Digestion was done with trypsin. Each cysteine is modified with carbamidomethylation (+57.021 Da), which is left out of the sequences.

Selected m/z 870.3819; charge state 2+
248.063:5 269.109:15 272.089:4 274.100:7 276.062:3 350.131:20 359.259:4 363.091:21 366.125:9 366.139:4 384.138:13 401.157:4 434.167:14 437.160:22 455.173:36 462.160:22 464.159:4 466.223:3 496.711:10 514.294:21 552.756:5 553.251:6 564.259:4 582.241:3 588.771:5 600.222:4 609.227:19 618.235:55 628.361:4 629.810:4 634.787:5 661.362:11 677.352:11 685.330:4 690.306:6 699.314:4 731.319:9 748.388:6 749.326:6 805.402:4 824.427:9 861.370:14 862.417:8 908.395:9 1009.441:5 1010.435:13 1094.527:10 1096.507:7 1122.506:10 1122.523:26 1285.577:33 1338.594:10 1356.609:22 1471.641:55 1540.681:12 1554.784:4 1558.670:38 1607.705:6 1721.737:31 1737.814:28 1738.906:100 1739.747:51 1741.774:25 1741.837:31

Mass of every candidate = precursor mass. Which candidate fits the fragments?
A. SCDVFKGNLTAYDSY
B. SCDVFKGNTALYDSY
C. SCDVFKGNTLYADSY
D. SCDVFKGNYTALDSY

The answer is SCDVFKGNTLYADSY, option C.

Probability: 99%
Annotated peaks: 618.235 y5 | 1471.641 b13 | 1739.747 parent | 1558.670 b14 | 455.173 y4 | 1285.577 b11 | 1122.523 b10 | 437.160 y4-18 | 1356.609 b12 | 462.160 b4 | 363.091 b3 | 350.131 internal-YAD | 609.227 b5 | 269.109 y2 | 861.370 parent-18^2+ | 434.167 a4 | 384.138 y3 | 1540.681 b14-18 | 1338.594 b12-18 | 1094.527 a10 | 496.711 b9-17^2+ | 908.395 b8 | 366.125 y3-18 | 731.319 y6 | 274.100 internal-ADS | 553.251 b10-17^2+ | 1009.441 b9 | 634.787 b11-17^2+ | 552.756 b10-18^2+ | 600.222 y5-18 | 276.062 internal-CD